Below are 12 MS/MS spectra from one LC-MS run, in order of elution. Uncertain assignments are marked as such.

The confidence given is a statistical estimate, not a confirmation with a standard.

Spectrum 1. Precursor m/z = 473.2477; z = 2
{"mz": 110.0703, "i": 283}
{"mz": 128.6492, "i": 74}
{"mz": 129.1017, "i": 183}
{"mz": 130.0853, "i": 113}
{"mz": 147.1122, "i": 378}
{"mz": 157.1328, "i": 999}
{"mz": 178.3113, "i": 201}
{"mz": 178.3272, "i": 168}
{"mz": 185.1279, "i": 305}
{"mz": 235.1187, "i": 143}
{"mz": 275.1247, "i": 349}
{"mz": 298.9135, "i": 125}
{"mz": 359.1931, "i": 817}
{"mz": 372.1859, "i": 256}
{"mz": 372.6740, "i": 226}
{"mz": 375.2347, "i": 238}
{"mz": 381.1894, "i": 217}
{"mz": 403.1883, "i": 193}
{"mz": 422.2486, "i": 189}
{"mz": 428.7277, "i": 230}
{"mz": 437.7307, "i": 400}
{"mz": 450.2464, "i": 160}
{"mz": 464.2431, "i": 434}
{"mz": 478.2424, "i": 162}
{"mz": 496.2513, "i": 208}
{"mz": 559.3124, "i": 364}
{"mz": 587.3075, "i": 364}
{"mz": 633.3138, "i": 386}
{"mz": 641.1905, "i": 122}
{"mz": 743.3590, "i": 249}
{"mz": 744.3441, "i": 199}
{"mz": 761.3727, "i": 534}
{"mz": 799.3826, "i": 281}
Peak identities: nothing assigned
ID: unknown

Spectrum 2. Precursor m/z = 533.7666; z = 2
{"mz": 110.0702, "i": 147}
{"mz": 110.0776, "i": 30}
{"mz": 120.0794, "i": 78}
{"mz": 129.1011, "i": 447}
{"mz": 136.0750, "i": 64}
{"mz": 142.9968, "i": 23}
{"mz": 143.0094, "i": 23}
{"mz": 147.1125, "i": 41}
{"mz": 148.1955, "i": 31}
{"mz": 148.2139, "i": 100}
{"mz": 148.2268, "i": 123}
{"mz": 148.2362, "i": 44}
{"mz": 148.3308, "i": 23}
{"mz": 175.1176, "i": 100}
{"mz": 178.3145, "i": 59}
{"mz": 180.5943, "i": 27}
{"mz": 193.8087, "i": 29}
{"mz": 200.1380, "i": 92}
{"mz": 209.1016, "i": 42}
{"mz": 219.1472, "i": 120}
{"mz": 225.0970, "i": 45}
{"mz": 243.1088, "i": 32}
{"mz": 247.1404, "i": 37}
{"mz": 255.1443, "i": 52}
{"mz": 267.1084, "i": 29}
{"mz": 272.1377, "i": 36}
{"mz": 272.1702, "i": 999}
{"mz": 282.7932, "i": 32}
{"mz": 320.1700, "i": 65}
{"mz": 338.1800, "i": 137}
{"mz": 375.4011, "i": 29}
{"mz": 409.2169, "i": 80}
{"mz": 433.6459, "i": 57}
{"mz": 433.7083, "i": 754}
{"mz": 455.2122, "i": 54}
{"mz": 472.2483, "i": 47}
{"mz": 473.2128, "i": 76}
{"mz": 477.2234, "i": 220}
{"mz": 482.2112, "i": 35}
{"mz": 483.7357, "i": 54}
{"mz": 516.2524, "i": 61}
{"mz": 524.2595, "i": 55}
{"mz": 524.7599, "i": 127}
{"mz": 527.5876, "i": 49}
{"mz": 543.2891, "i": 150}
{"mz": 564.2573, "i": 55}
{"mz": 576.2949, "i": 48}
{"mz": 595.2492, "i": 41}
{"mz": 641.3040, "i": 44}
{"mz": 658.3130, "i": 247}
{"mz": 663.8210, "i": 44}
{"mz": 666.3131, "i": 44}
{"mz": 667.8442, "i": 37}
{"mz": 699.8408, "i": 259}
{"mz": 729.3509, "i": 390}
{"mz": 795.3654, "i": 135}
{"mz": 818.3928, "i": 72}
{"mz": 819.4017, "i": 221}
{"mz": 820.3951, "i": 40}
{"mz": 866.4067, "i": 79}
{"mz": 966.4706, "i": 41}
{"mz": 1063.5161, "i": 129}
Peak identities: nothing assigned
ID: unassigned

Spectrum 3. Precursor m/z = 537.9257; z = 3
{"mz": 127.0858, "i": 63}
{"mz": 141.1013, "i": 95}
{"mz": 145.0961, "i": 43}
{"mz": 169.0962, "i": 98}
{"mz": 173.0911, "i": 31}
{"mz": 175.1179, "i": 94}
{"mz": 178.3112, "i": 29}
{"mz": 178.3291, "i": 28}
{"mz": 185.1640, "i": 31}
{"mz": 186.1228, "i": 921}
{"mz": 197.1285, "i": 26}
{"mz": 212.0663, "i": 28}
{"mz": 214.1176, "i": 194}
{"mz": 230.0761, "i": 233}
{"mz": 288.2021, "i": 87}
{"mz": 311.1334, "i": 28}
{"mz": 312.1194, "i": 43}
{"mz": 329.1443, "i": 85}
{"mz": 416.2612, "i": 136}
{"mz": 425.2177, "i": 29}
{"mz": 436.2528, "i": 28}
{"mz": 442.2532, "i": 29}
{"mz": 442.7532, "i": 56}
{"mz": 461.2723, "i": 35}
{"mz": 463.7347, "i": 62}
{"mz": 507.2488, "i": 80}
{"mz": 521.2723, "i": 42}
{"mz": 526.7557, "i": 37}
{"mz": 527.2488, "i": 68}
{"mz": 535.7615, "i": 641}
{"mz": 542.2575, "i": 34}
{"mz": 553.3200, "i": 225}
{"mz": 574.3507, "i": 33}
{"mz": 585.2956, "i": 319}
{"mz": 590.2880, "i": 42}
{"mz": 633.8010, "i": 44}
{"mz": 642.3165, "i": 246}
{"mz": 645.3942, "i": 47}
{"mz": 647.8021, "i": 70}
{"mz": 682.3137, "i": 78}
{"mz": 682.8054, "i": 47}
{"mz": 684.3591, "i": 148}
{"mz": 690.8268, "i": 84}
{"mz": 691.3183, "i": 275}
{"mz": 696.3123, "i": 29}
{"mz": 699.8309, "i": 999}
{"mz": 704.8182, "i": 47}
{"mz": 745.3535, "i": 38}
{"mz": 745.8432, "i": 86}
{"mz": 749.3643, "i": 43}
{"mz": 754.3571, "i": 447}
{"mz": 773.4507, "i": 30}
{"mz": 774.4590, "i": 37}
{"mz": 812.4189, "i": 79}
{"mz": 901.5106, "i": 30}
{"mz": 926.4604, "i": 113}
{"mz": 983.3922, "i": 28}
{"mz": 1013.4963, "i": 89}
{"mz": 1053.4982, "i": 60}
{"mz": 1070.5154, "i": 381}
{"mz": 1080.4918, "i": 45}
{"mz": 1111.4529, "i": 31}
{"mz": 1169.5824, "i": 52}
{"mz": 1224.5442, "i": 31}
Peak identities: nothing assigned
ID: none found

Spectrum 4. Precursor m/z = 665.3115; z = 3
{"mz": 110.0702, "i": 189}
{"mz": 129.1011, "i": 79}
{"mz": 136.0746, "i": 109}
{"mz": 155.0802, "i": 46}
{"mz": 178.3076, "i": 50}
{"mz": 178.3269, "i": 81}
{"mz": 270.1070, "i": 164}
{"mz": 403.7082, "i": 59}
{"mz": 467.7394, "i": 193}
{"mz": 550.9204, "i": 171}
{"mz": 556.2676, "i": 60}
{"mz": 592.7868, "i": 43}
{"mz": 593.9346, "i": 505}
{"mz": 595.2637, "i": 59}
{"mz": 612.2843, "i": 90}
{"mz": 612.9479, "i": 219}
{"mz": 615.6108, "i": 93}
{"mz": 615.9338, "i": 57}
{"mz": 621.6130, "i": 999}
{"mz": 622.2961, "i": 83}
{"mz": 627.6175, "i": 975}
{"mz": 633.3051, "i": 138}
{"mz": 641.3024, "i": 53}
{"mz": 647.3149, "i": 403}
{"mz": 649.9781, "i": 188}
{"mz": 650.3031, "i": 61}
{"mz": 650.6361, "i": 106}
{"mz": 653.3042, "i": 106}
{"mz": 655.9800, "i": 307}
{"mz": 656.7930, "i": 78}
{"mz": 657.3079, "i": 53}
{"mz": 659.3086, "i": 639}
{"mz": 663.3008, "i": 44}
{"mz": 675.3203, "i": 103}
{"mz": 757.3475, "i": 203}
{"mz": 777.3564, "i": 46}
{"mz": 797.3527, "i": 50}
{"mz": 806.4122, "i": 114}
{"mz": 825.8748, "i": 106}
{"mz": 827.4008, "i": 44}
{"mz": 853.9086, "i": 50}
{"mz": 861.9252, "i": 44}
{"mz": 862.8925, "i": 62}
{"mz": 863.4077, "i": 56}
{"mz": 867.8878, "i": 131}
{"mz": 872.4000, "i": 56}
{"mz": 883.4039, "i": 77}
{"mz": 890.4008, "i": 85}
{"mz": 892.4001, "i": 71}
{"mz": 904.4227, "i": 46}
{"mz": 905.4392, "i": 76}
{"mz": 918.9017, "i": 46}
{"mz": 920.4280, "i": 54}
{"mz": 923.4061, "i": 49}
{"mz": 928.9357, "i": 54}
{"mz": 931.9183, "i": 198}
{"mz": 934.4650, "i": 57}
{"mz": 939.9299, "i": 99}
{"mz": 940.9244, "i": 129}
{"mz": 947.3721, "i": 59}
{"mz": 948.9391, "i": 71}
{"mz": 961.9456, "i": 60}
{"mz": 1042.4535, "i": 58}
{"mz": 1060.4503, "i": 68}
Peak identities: nothing assigned
ID: none found

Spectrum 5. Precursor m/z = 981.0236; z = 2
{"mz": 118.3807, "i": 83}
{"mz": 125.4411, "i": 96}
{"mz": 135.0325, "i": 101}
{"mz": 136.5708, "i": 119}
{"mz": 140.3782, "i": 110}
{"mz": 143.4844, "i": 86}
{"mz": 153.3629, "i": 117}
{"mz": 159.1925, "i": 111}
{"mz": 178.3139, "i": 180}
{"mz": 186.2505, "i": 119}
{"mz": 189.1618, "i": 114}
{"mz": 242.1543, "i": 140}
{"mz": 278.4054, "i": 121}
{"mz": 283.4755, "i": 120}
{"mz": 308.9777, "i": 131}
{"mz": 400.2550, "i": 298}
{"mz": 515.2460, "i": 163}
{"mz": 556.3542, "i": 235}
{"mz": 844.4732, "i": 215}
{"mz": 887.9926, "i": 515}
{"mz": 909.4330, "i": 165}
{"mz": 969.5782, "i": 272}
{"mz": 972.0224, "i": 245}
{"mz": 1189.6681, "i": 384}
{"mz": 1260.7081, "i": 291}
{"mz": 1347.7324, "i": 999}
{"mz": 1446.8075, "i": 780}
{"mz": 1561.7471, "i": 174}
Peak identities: nothing assigned
ID: unassigned

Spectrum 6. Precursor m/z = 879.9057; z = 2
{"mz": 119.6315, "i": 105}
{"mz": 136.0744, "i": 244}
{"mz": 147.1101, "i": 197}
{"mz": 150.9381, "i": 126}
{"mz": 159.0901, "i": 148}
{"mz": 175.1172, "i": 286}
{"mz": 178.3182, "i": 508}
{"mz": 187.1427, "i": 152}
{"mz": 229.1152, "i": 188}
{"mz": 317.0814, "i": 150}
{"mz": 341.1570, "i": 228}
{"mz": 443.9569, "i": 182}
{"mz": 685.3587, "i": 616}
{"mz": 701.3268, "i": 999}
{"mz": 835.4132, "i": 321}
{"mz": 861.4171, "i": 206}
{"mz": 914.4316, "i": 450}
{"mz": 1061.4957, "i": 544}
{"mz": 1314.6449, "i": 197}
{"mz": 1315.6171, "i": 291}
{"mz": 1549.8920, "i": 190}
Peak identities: 175.1172 -> y1+; 685.3587 -> y6+; 914.4316 -> y8+; 1061.4957 -> y9+; 701.3268 -> y12++; 229.1152 -> b2+; 341.1570 -> int PGW; 159.0901 -> immonium W
ID: VEEPGWFNDPDQVAR, 90%
Residues the ladder does not order: V1-E2, P4-W6, N8-D9, P10-A14

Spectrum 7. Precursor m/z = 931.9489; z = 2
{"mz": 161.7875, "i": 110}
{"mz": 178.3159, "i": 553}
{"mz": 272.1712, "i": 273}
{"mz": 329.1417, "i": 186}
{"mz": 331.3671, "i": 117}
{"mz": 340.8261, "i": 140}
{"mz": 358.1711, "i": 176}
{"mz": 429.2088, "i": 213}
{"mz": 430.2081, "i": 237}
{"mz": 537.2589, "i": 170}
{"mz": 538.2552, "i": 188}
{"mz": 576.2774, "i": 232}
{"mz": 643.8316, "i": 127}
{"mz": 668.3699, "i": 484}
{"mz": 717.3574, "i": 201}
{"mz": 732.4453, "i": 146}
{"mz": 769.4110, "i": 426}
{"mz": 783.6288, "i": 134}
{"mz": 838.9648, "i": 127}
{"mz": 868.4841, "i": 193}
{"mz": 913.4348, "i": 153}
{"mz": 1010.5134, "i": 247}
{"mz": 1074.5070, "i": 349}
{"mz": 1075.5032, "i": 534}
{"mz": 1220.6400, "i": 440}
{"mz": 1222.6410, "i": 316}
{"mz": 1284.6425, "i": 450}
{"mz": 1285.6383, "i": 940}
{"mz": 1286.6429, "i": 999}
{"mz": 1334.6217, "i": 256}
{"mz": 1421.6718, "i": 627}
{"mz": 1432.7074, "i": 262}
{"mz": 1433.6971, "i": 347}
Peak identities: nothing assigned
ID: not identified

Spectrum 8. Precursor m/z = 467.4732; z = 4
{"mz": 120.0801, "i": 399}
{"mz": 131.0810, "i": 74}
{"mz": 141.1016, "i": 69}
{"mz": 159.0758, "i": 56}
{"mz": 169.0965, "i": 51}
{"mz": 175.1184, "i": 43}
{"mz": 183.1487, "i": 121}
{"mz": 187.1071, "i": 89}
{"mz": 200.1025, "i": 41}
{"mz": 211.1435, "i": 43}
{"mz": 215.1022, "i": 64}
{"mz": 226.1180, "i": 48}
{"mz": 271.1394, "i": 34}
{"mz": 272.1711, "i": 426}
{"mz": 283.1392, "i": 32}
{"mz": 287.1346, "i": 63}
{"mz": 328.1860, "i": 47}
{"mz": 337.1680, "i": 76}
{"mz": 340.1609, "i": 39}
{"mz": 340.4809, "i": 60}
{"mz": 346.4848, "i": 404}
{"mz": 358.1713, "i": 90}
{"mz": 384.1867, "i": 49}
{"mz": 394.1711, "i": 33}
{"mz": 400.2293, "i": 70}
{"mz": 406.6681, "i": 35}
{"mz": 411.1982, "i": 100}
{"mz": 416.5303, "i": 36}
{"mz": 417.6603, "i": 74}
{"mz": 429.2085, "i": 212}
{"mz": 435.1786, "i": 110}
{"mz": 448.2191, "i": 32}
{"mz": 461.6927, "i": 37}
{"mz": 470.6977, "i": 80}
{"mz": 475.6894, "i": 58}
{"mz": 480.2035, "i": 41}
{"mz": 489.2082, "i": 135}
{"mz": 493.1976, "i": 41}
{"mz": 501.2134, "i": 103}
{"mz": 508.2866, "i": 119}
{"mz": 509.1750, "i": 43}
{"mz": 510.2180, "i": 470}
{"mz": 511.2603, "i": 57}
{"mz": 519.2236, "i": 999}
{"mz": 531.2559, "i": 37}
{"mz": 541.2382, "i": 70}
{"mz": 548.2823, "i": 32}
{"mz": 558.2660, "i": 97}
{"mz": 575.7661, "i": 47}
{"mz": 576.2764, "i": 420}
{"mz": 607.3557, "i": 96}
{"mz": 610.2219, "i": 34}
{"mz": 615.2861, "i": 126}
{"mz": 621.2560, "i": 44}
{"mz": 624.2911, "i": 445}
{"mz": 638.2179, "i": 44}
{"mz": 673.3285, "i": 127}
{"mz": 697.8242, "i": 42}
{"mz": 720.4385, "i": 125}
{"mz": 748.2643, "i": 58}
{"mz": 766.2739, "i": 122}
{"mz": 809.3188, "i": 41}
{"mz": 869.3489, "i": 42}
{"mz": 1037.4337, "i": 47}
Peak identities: nothing assigned
ID: unassigned

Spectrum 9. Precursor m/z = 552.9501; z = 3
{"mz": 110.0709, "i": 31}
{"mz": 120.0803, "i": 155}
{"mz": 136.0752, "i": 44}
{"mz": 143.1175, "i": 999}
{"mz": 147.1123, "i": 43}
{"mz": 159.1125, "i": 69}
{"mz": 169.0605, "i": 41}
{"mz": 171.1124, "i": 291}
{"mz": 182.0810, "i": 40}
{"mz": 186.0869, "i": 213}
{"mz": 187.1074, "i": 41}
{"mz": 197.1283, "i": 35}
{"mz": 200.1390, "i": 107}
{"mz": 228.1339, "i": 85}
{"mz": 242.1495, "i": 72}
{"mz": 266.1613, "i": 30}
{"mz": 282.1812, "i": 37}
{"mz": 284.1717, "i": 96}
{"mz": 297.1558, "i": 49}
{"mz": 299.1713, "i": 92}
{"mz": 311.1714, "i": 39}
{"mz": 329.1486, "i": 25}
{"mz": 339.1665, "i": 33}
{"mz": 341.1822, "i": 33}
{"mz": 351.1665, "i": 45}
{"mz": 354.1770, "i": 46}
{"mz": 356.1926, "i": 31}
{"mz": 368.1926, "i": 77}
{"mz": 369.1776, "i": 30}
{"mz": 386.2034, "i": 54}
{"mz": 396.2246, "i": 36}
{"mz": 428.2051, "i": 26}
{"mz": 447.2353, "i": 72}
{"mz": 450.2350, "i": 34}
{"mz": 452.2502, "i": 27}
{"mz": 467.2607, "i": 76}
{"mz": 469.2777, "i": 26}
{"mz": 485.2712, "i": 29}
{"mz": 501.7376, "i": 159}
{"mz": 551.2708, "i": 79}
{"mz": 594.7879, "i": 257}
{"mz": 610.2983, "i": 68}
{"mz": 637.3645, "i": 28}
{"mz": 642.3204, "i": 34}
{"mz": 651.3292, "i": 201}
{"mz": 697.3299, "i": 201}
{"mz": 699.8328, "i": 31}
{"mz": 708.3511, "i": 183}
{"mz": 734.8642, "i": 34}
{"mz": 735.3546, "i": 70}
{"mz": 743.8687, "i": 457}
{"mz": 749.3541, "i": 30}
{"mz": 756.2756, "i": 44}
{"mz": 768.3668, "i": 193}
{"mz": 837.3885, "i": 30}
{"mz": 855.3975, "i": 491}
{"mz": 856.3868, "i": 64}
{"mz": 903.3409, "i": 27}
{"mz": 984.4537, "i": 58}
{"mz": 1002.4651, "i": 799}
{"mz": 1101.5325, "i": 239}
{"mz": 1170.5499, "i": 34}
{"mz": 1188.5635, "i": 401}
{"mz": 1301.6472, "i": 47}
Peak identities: nothing assigned
ID: unknown

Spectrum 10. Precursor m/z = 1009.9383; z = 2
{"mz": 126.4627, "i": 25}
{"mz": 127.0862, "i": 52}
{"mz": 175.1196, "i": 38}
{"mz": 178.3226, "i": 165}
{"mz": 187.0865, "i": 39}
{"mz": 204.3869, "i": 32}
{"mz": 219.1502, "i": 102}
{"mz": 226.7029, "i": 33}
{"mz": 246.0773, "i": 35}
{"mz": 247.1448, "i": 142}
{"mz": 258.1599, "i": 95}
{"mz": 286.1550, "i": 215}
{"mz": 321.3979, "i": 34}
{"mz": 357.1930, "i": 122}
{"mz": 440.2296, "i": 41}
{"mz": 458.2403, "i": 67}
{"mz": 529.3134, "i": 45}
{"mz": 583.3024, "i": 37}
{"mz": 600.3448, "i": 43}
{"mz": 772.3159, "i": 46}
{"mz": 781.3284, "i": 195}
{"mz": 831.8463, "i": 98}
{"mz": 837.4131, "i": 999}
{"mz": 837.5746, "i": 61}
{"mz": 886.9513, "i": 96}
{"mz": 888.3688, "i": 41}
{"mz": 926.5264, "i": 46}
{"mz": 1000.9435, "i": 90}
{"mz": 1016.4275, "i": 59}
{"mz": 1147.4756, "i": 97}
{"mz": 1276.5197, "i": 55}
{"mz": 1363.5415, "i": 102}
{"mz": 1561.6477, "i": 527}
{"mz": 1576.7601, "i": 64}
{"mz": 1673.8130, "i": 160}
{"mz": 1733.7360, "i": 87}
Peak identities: nothing assigned
ID: none found

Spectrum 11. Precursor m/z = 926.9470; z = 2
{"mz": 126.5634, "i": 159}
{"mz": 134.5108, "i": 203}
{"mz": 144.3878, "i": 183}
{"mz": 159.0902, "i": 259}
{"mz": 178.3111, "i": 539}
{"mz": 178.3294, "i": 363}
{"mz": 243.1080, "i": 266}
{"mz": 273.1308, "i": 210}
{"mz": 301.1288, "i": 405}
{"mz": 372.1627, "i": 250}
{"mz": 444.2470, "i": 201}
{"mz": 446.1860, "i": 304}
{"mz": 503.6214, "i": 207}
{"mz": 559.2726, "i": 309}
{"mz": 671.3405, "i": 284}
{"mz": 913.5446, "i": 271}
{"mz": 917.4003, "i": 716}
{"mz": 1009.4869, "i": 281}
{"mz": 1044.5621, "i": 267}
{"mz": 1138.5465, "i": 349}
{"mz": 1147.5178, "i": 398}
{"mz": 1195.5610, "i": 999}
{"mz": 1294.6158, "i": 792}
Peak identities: 1009.4869 -> y9+; 1138.5465 -> y10+; 1195.5610 -> y11+; 1294.6158 -> y12+; 446.1860 -> b4+; 559.2726 -> b5+; 159.0902 -> immonium W
ID: GAMWIVGEYAGSVEEVR, 90%
Residues the ladder does not order: G1-W4, Y9-R17

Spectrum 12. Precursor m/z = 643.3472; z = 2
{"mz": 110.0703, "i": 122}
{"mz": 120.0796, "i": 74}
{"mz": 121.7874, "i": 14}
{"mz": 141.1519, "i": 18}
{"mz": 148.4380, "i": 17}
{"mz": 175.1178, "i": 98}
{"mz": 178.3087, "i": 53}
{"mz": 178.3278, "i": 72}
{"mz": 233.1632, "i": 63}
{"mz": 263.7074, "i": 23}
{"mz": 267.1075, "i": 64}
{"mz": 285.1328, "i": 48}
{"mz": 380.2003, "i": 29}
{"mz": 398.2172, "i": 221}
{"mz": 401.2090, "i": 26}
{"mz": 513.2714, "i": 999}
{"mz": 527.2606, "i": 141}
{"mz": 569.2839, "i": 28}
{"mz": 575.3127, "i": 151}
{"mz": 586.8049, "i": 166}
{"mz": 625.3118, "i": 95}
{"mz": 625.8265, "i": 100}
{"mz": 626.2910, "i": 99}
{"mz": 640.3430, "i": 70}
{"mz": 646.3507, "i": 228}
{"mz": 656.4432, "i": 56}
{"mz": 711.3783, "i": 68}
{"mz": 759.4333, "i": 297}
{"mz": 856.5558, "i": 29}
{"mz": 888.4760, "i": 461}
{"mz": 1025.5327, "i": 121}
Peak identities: nothing assigned
ID: unassigned

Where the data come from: Organisms in this study: Yarrowia lipolytica and Rhodotorula toruloides. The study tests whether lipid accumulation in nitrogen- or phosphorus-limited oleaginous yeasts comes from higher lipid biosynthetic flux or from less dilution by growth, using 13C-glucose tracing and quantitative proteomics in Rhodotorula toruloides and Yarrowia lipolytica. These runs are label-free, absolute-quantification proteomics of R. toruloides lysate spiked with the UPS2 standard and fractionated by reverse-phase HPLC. Conditions of this sample: strain: IFO0880; material: cells; method: label-free data-dependent acquisition, Orbitrap Fusion Lumos. The enzyme used for digestion was trypsin. The experiment used HCD for fragmentation.